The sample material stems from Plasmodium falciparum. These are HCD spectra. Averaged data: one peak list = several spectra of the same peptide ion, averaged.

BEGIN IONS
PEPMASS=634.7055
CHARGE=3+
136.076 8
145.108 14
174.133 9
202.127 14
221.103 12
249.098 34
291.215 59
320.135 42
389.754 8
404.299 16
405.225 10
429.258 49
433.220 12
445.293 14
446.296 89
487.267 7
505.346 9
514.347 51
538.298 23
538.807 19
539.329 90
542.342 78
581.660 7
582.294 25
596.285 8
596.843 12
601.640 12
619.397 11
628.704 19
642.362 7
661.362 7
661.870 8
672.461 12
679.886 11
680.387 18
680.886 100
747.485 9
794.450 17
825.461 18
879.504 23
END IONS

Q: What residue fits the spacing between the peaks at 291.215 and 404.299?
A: gap=113.084; residue=leucine or isoleucine (L/I); residue mass=113.084

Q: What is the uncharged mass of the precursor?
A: 1901.095 Da, from (m/z − 1.00728) × 3.

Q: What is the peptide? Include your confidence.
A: [+144.1021]-GIGGIPADADK[+144.1021]NTIK[+144.1021]
Confidence: secure, 99%

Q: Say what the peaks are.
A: cleaved tag 145.108; y1 291.215; y2 404.299; b4 429.258; y5^2+ 446.296; y3 505.346; a5 514.347; y7^2+ 539.329; b5 542.342; y8^2+ 596.843; p-H2O^3+ 628.704; b11^2+ 642.362; y10^2+ 680.886; y13^2+ 794.450; b8 825.461

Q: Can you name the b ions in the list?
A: b4, b5, b8 and b11.

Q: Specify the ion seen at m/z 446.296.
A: The annotation at m/z 446.296 is y5^2+, which stands for the last 5 residues (KNTIK), charge 2+.

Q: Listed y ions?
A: y1, y2, y3, y5, y7, y8, y10 and y13.